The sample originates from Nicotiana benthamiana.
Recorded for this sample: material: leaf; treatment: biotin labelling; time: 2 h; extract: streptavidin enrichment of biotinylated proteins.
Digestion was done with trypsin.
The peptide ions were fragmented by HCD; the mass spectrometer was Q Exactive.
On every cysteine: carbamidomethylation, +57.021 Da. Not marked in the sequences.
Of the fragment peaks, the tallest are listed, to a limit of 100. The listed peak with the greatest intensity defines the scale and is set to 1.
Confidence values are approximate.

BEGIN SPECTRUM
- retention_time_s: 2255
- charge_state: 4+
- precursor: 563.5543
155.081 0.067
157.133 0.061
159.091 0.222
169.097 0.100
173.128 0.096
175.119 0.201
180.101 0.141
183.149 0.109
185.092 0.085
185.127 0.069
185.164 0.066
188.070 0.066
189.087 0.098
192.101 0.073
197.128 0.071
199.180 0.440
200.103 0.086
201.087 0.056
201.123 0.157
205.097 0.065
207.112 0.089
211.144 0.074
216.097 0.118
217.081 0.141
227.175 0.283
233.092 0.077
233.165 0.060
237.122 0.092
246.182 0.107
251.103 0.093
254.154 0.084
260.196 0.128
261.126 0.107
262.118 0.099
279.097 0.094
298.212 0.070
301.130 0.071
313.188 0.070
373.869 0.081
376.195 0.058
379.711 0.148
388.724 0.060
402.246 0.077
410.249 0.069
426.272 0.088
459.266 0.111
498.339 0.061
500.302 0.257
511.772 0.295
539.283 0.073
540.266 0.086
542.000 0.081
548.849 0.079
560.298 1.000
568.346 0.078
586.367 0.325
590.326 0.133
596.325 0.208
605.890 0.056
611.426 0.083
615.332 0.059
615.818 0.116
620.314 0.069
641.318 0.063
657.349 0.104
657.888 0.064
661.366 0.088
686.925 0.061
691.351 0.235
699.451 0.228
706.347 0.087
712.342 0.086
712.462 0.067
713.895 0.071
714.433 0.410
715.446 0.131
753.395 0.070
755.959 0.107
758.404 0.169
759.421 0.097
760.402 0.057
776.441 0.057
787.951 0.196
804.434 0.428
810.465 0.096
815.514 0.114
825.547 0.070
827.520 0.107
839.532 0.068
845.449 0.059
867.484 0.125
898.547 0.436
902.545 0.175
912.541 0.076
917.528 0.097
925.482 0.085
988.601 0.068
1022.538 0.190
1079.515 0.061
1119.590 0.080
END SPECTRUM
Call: GGGPTHLAILSQPPDTIHGNLR [99%]
Elemental formula: C98H159N31O30
Monoisotopic mass: 2250.1869 Da
Explained intensity: 26%
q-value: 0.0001
Precursor neutral mass: 2250.188 Da
Stretches of unproven order: G1-L7, L10-Q12, D15-I17, N20-L21
Fragment annotation:
175.119 → y1
298.212 → internal-LAI
373.869 → y10 3+
402.246 → y3
459.266 → y4
511.772 → y9 2+
560.298 → y10 2+
596.325 → y5
615.332 → b13 2+
615.818 → y11-NH3 2+
620.314 → b7
691.351 → b8
776.441 → a9
804.434 → b9
925.482 → y8
1022.538 → y9
1119.590 → y10
Likely also present: GAPSGFILPIR (2+), giving y4 498.339, y5 611.426, y7 815.514, y8 902.545